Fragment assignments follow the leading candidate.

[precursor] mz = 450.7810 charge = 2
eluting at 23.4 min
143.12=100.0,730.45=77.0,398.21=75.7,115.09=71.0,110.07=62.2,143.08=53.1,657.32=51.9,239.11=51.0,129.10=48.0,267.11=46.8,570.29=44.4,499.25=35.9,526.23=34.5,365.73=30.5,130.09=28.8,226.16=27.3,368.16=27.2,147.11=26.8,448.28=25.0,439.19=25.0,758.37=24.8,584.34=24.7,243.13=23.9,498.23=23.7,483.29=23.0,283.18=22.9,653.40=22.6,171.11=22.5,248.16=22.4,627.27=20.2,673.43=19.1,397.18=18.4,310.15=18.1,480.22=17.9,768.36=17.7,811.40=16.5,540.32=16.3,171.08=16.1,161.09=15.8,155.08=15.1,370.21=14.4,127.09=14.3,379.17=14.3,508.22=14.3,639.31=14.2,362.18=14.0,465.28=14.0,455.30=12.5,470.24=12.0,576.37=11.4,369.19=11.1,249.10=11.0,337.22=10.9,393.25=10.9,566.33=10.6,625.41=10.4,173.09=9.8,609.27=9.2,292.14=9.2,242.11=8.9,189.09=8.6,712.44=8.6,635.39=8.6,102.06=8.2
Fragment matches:
ion	m/z
y1	147.11
y2	248.16
y4	448.28
y5	576.37
y6	673.43
y6(2+)	337.22
y7	730.45
y7(2+)	365.73
b2	171.11
b6	540.32
b7	653.40
y1-H2O	129.10
y1-NH3	130.09
y7-H2O	712.44
b7-H2O	635.39
a2	143.12
a7	625.41
internal-GPK	283.18
internal-GPKS	370.21
Best match: GIGPKSITK (confidence 99%)
Chemical formula: C40H73N11O12; Calculated monoisotopic mass: 899.5440 Da; Matched intensity: 33%; Bonds covered: 7 of 8; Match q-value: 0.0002; Protein: Calmodulin-regulated spectrin-associated protein 2 (CAMSAP2, Q08AD1); Protein positions: 1427-1435; Neutral mass: 899.547 Da; Order taken from the database: G1-I2

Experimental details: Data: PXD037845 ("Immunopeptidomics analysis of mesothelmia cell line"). Sample organism: Homo sapiens. Enzyme: none (no digestion step). Analysis was carried out on Orbitrap Fusion.